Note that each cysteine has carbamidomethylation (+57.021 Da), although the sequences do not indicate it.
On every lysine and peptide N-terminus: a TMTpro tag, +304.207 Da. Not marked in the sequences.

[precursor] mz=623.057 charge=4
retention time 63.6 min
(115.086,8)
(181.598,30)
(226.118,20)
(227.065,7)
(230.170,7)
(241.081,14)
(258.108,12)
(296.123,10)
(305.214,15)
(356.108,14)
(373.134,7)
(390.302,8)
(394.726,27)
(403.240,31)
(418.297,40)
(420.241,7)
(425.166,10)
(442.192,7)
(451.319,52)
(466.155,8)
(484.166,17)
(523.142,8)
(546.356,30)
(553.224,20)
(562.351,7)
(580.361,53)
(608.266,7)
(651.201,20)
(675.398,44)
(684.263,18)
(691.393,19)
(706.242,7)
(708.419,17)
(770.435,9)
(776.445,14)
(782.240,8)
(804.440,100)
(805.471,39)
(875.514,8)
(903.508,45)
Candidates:
  LQEEVPS[+79.9663]EEQMPQEK (99%)
Modified residues: phosphorylation on S7
Formula: C91[13C]14H172N21[15N]4O39PS
Bonds covered: 9 of 14
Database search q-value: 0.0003
Organism: Mus musculus
Order taken from the database: P6-M11
Peaks accounted for:
| m/z | ion |
|---|---|
| 804.44 | b4+ |
| 580.36 | y2+ |
| 451.32 | y1+ |
| 903.51 | b5+ |
| 675.40 | b3+ |
| 418.30 | b1+ |
| 805.47 | y4+ |
| 403.24 | y4++ |
| 546.36 | b2+ |
| 394.73 | y4-NH3++ |
| 651.20 | int PS[+79.9663]EEQ |
| 226.12 | int PQ |
| 691.39 | y3-NH3+ |
| 708.42 | y3+ |
| 305.21 | cleaved tag |
| 776.45 | a4+ |
| 258.11 | int QE |
| 875.51 | a5+ |
| 523.14 | int PS[+79.9663]EE |
| 390.30 | a1+ |
| 782.24 | int PS[+79.9663]EEQM |
| 562.35 | y2-H2O+ |

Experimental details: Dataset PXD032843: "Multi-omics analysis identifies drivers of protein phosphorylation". The sample was obtained from Mus musculus. Digestion protease: trypsin. How were the ions fragmented? By HCD.